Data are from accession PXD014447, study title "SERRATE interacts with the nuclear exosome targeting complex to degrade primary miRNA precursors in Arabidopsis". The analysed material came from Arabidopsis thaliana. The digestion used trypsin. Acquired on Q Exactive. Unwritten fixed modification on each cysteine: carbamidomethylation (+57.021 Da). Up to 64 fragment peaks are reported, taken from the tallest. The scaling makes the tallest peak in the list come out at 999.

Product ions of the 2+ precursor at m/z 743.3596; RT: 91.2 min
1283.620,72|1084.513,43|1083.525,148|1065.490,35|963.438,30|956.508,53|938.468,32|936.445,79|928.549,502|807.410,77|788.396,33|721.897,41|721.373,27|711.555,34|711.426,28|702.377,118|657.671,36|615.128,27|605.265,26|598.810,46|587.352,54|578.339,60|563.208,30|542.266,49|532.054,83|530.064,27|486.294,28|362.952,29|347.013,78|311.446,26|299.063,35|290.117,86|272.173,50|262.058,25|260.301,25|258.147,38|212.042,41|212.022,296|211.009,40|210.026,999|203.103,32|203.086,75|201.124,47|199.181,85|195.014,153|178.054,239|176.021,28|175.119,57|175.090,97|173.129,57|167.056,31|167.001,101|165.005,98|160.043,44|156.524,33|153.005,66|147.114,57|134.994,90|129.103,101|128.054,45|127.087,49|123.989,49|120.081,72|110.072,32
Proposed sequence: AMSLFENDQRFK
Est. probability: 99%
Mods: none; Mass error: -2.4 ppm; Order taken from the database: A1-M2, N7-D8, Q9-F11
Matched peaks:
| m/z | ion |
|---|---|
| 1083.525 | y8 |
| 129.103 | y1-H2O |
| 175.090 | a2 |
| 290.117 | b3 |
| 936.445 | y7 |
| 807.410 | y6 |
| 203.086 | b2 |
| 120.081 | F immonium |
| 1283.620 | y10 |
| 578.339 | y4 |
| 147.114 | y1 |
| 542.266 | y8(2+) |
| 598.810 | y9(2+) |